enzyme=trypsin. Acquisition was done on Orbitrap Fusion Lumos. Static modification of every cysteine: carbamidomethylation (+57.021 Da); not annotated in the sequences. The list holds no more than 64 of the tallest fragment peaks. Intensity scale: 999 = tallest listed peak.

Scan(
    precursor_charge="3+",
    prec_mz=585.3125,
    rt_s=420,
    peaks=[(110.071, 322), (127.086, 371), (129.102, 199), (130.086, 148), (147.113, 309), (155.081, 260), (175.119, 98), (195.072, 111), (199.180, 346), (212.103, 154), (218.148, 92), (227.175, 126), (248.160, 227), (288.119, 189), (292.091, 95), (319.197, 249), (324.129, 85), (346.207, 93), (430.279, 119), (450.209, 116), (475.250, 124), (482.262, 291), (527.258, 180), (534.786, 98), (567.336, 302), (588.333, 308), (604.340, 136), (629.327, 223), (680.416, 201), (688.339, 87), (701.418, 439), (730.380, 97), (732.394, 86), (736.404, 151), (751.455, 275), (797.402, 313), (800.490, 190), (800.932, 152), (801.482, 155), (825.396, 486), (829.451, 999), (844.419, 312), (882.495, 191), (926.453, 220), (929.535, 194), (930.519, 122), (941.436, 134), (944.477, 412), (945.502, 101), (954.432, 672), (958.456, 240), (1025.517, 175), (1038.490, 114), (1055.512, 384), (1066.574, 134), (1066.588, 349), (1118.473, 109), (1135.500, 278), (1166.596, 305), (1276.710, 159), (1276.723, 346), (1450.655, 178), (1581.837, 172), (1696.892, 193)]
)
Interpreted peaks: Imm-H at 110.071, a2 at 127.086, y1-H2O at 129.102, y1-NH3 at 130.086, y1 at 147.113, b2 at 155.081, y2 at 218.148, int(EGH) at 324.129, y3 at 346.207, y4 at 475.250, b10²⁺ at 527.258, y5 at 588.333, b7 at 688.339, y6 at 701.418, a8 at 797.402, y7 at 800.490, b8 at 825.396, y8 at 929.535, b9 at 954.432, y9 at 1066.588, b11 at 1166.596, y11 at 1276.723, y14-H2O at 1581.837, y15 at 1696.892
Peptide: GPEGHPLHEVLLEQAK
Probability correct: 99%
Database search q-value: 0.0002 | Observed mass: 1752.916 Da